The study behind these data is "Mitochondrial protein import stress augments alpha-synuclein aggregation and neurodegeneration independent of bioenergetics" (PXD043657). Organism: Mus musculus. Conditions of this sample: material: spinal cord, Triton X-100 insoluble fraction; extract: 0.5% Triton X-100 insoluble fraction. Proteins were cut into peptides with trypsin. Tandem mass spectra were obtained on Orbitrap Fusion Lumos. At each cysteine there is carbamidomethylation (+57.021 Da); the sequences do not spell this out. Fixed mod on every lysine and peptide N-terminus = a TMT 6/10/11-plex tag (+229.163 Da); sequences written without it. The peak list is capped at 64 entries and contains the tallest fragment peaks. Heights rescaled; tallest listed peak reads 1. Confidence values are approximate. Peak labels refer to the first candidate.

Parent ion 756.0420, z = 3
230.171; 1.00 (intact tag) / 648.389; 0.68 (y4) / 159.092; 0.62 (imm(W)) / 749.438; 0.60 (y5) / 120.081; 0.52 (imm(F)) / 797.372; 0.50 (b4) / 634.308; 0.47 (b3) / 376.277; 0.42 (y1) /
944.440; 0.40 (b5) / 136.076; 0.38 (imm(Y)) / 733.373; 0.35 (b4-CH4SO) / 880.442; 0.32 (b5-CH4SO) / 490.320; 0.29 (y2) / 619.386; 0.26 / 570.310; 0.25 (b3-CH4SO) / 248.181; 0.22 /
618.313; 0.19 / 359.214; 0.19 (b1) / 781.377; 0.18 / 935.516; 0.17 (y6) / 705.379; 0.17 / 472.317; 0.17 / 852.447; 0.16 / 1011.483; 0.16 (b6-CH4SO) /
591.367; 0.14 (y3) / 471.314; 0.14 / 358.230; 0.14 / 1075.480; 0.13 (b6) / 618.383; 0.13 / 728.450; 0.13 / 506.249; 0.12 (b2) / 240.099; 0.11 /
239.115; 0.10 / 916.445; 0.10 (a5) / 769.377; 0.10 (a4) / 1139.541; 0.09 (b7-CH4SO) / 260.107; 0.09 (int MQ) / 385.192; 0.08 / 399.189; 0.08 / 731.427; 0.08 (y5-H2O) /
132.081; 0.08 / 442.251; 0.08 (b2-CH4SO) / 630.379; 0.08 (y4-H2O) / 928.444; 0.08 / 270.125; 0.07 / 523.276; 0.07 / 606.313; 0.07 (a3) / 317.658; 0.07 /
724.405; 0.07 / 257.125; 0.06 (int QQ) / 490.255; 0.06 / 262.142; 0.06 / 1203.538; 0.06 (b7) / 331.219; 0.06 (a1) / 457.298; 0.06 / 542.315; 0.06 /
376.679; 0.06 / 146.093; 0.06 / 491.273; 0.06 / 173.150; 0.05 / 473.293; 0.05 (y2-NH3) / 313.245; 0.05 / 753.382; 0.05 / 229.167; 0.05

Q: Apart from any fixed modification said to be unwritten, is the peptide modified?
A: Yes, the peptide is modified: oxidation on M2.

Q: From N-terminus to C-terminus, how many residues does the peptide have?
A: It contains 14 residues.

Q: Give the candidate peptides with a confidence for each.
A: EM[Oxidation]QYFMQQWTGTNK
Est. probability: 0.99
Close rivals: -

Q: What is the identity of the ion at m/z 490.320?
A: m/z 490.320 = y2; the last 2 residues (NK), charge 1+.

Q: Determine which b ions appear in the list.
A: b1, b2, b3, b4, b5, b6 and b7.